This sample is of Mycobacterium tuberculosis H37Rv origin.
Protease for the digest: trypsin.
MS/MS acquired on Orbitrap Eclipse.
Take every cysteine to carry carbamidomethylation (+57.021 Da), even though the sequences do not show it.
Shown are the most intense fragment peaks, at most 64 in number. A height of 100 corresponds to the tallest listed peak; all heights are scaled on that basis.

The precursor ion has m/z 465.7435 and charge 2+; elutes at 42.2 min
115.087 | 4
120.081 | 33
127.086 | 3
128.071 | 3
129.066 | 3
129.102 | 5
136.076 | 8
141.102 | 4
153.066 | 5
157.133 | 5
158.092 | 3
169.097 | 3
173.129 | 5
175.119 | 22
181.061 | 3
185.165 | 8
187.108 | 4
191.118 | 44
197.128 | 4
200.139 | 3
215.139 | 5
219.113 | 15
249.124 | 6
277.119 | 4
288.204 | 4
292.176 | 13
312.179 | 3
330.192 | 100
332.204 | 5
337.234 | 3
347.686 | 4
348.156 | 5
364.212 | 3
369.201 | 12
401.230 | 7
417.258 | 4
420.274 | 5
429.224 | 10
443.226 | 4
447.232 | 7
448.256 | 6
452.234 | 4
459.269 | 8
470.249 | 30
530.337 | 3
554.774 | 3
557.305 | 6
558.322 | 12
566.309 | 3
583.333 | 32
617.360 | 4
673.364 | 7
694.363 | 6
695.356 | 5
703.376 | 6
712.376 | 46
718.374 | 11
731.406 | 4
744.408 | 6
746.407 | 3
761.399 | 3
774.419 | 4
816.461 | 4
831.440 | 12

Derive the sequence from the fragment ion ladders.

The neutral mass calculated from the precursor m/z 465.7435 and charge 2+ is 929.472 Da.

y series from the C-terminal end, starting value H2O + H+ (19.018):
y1 175.119: +156.101 = R
y2 312.179: +137.060 = H
y3 369.201: +57.022 = G
y4 470.249: +101.048 = T
y5 583.333: +113.084 = L/I
y6 712.376: +129.043 = E
From the final y ion to the whole peptide (MH+): 218.10 = a gap that may be A + F (this step gives no order)

b ladder (N-terminus first), start = proton (1.007):
b2 219.113: +218.106 = a gap that may be A + F (this step gives no order)
b3 348.156: +129.043 = E

These steps get as far as [218.106 Da]ELTGHR, leaving the gaps open. I and L are not distinguished.

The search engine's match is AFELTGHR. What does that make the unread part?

218.106: AF, 218.106 by calculation
The whole peptide comes to 929.472 Da, against 929.472 measured.

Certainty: almost certain
Interpreted peaks:
mz,ion
712.376,y6
191.118,a2
120.081,Imm-F
583.333,y5
470.249,y4
175.119,y1
219.113,b2
369.201,y3
249.124,int. FE-CO
694.363,y6-H2O
695.356,y6-NH3
348.156,b3
215.139,int. LT
277.119,int. FE
347.686,y6-H2O^2
452.234,y4-H2O
443.226,b4-H2O
197.128,int. LT-H2O
566.309,y5-NH3
158.092,y1-NH3
312.179,y2